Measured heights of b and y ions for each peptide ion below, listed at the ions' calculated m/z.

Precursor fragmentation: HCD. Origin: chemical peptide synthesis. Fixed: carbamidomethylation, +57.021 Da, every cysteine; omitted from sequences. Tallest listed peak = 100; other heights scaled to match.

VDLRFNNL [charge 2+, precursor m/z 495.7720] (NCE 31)
(891.468,100) "y7";
(776.441,81) "y6";
(859.442,74) "b7";
(745.399,63) "b6";
(215.103,49) "b2";
(663.357,31) "y5";
(132.102,29) "y1";
(484.288,19) "b4";
(246.145,10) "y2";
(631.356,10) "b5";
(430.225,8) "b7(2+)";
(328.187,4) "b3";
(373.203,4) "b6(2+)"

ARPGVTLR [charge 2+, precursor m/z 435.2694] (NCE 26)
(642.393,100) "y6";
(228.146,34) "b2";
(321.700,31) "y6(2+)";
(175.119,29) "y1";
(695.420,18) "b7";
(582.336,13) "b6";
(481.288,5) "b5";
(545.341,4) "y5";
(399.751,3) "y7(2+)";
(389.251,2) "y3";
(488.319,2) "y4";
(288.203,1) "y2";
(291.672,1) "b6(2+)"

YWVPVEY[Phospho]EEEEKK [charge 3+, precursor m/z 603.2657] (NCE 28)
(680.289,100) "y10(2+)";
(729.824,43) "y11(2+)";
(350.150,38) "b2";
(1163.450,11) "y8";
(1034.408,6) "y7";
(631.763,5) "y9(2+)";
(1262.519,5) "y9";
(147.113,4) "y1";
(449.218,4) "b3";
(1359.572,4) "y10";
(275.208,3) "y2";
(582.229,3) "y8(2+)";
(404.250,1) "y3";
(791.378,1) "y6";
(822.863,1) "y12(2+)"

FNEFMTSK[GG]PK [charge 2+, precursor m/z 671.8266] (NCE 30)
(805.424,100) "y6";
(952.492,82) "y7";
(674.383,80) "y5";
(262.119,72) "b2";
(391.161,62) "b3";
(1081.535,57) "y8";
(244.166,41) "y2";
(573.336,25) "y4";
(486.303,19) "y3";
(147.113,12) "y1";
(538.230,10) "b4";
(1195.578,10) "y9";
(541.271,4) "y8(2+)"

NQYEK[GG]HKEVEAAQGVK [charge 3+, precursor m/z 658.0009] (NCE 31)
(865.447,100) "y14(2+)";
(243.109,25) "b2";
(783.915,25) "y13(2+)";
(719.394,16) "y12(2+)";
(930.489,16) "y9";
(702.378,15) "y7";
(801.446,15) "y8";
(529.796,11) "y10(2+)";
(147.113,10) "y1";
(573.336,7) "y6";
(598.325,7) "y11(2+)";
(863.911,7) "b14(2+)";
(303.203,6) "y3";
(586.278,5) "b8(2+)";
(635.812,5) "b9(2+)";
(929.476,5) "y15(2+)";
(406.172,4) "b3";
(502.298,4) "y5";
(1058.584,4) "y10";
(431.261,3) "y4";
(521.757,3) "b7(2+)";
(735.852,3) "b11(2+)";
(771.371,3) "b12(2+)";
(913.445,3) "b15(2+)";
(914.411,3) "b6";
(1195.643,3) "y11";
(700.334,2) "b10(2+)";
(835.400,2) "b13(2+)"

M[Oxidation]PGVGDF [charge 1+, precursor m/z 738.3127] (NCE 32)
(245.095,100) "b2";
(591.277,98) "y6";
(401.185,61) "b4";
(302.117,51) "b3";
(166.086,36) "y1";
(281.113,25) "y2";
(573.234,19) "b6";
(458.207,18) "b5";
(338.135,16) "y3";
(437.203,13) "y4"

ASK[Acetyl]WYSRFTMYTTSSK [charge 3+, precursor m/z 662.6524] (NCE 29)
(829.388,100) "y13(2+)";
(736.348,53) "y12(2+)";
(914.440,25) "y14(2+)";
(654.816,17) "y11(2+)";
(1065.492,11) "y9";
(686.336,10) "y6";
(817.376,9) "y7";
(957.956,9) "y15(2+)";
(523.272,8) "y5";
(147.113,7) "y1";
(329.182,7) "b3";
(321.177,6) "y3";
(159.076,5) "b2";
(234.145,5) "y2";
(422.225,5) "y4";
(918.424,4) "y8";
(461.233,3) "b7(2+)";
(515.261,2) "b4";
(611.300,2) "y10(2+)";
(1169.574,1) "b9"

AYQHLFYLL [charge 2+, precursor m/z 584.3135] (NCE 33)
(760.378,100) "b6";
(923.441,82) "b7";
(613.309,66) "b5";
(132.102,53) "y1";
(245.186,33) "y2";
(500.225,31) "b4";
(1036.525,9) "b8";
(363.166,5) "b3";
(235.108,4) "b2";
(380.692,2) "b6(2+)";
(462.224,2) "b7(2+)"

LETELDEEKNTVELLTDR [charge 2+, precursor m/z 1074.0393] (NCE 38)
(243.134,100) "b2";
(1060.563,98) "y9";
(175.119,83) "y1";
(1188.658,62) "y10";
(617.362,60) "y5";
(946.520,57) "y8";
(344.182,54) "b3";
(746.404,48) "y6";
(391.194,37) "y3";
(1317.701,36) "y11";
(1561.770,35) "y13";
(1446.743,34) "y12";
(504.278,32) "y4";
(845.473,31) "y7";
(473.224,25) "b4";
(290.146,12) "y2";
(701.335,10) "b6";
(952.976,10) "y16(2+)";
(1674.854,10) "y14";
(837.931,7) "y14(2+)";
(586.308,6) "b5";
(594.833,6) "y10(2+)";
(959.420,5) "b8";
(1017.497,5) "y17(2+)";
(830.378,4) "b7";
(659.354,2) "y11(2+)";
(1201.558,2) "b10";
(781.389,1) "y13(2+)"

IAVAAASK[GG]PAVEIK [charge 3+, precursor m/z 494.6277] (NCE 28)
(656.398,100) "y6";
(185.128,36) "b2";
(684.896,23) "y13(2+)";
(147.113,22) "y1";
(599.843,20) "y11(2+)";
(649.377,20) "y12(2+)";
(985.568,16) "y8";
(564.325,14) "y10(2+)";
(260.197,13) "y2";
(328.703,13) "y6(2+)";
(493.287,12) "y8(2+)";
(1056.605,9) "y9";
(284.197,8) "b3";
(389.239,8) "y3";
(355.234,7) "b4";
(426.271,7) "b5";
(528.806,7) "y9(2+)";
(559.345,7) "y5";
(449.771,6) "y7(2+)";
(497.308,6) "b6";
(898.536,6) "y7";
(1127.642,4) "y10";
(584.340,3) "b7"